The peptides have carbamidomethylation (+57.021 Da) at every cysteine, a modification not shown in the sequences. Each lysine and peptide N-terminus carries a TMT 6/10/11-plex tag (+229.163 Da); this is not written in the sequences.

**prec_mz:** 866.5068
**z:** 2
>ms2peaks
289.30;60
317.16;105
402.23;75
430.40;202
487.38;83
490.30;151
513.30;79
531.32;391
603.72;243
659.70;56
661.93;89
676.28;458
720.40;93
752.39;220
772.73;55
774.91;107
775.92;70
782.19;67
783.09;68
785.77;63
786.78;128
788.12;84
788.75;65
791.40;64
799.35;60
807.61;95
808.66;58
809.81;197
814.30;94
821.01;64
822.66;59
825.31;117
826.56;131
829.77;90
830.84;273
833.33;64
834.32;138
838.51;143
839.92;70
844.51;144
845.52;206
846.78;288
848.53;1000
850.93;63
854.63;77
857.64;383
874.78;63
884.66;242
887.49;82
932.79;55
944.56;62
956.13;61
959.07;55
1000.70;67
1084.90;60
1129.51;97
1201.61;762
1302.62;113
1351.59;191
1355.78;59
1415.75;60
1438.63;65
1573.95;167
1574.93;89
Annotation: 490.30 y(3), 845.52 y(6), 944.56 y(7), 1201.61 y(9), 1302.62 y(10), 1415.75 y(11), 317.16 b(1), 430.40 b(2), 531.32 b(3), 887.49 b(6), 1000.70 b(7), 1129.51 b(8), 513.30 b(3)-H2O, 289.30 a(1), 402.23 a(2), 857.64 parent-H2O²⁺
Putative IDs:
1) SLTPCVLELGGK	0.99
Mods: only the fixed ones | Formula: C71[13C]8H136N16[15N]2O22S | Theoretical neutral mass: 1731.0006 Da | Intensity explained: 31% | Observed mass: 1730.999 Da | Order taken from the database: P4-C5, G10-K12

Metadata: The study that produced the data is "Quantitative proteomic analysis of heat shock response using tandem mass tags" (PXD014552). Species: Saccharomyces cerevisiae. Conditions of this sample: run type: fraction series; method: TMT 2-plex, multinotch SPS-MS3, Orbitrap Fusion; fraction: super-fraction 12. Fragment tolerance: 0.5 m/z.